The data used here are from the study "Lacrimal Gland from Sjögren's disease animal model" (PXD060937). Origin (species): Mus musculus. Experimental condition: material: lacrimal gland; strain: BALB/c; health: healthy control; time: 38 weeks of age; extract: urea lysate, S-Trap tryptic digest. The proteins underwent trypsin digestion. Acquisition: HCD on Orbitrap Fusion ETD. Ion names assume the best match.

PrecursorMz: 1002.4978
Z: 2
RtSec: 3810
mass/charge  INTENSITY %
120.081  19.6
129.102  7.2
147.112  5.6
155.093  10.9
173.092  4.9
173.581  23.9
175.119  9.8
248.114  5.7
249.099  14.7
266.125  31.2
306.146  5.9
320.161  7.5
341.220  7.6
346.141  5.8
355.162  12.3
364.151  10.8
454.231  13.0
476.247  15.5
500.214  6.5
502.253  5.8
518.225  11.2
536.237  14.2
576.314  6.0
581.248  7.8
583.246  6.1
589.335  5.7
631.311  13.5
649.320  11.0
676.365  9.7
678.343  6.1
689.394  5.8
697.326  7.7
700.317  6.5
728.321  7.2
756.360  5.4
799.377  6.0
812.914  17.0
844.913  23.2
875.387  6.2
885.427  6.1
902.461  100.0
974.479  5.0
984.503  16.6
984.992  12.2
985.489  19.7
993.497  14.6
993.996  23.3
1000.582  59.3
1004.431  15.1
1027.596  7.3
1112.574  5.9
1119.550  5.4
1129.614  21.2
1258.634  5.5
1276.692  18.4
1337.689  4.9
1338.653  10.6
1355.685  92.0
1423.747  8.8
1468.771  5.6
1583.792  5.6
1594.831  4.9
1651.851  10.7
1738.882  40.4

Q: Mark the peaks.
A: 1000.582 y9, 1738.882 y16, 266.125 b2, 993.996 p-NH3++, 1129.614 y10, 120.081 imm(F), 1276.692 y11, 1004.431 b9, 249.099 b2-NH3, 993.497 p-H2O++, 1651.851 y15, 175.119 y1, 1423.747 y12, 581.248 b6, 728.321 b7, 700.317 a7, 875.387 b8, 576.314 y5, 689.394 y6, 248.114 b2-H2O, 1594.831 y14

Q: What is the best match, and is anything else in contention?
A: HQSGGNFFEPTLLSNVTR (confidence 99%)

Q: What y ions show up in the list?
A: y1, y5, y6, y9, y10, y11, y12, y14, y15 and y16.